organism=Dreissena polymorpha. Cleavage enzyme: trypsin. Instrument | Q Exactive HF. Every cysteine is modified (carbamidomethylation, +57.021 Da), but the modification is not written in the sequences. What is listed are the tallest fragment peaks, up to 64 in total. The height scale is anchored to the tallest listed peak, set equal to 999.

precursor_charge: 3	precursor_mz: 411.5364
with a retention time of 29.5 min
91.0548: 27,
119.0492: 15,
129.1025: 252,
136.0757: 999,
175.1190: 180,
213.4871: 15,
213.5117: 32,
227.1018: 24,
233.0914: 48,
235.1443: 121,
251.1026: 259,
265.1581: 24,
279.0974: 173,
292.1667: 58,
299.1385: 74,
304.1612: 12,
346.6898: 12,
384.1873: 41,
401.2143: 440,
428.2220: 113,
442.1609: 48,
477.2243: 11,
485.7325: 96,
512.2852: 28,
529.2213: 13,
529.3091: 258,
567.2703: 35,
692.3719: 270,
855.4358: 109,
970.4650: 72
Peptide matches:
1) VYDYYKPER (0.99)
Monoisotopic mass: 1231.5873 Da; Intensity explained: 88%; Backbone bonds with an ion: 8 of 8; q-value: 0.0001; Measured neutral mass: 1231.587 Da; Residues whose order the peaks leave open: none
Peaks accounted for:
91.0548: 27 = none,
119.0492: 15 = none,
129.1025: 252 = none,
136.0757: 999 = imm. Y,
175.1190: 180 = y1,
213.4871: 15 = none,
213.5117: 32 = none,
227.1018: 24 = internal PE,
233.0914: 48 = none,
235.1443: 121 = a2,
251.1026: 259 = internal YD-CO,
265.1581: 24 = y4 2+,
279.0974: 173 = internal YD,
292.1667: 58 = internal YK,
299.1385: 74 = none,
304.1612: 12 = y2,
346.6898: 12 = y5 2+,
384.1873: 41 = y3-NH3,
401.2143: 440 = y3,
428.2220: 113 = y6 2+,
442.1609: 48 = internal YDY,
477.2243: 11 = y7-NH3 2+,
485.7325: 96 = y7 2+,
512.2852: 28 = y4-NH3,
529.2213: 13 = none,
529.3091: 258 = y4,
567.2703: 35 = y8 2+,
692.3719: 270 = y5,
855.4358: 109 = y6,
970.4650: 72 = y7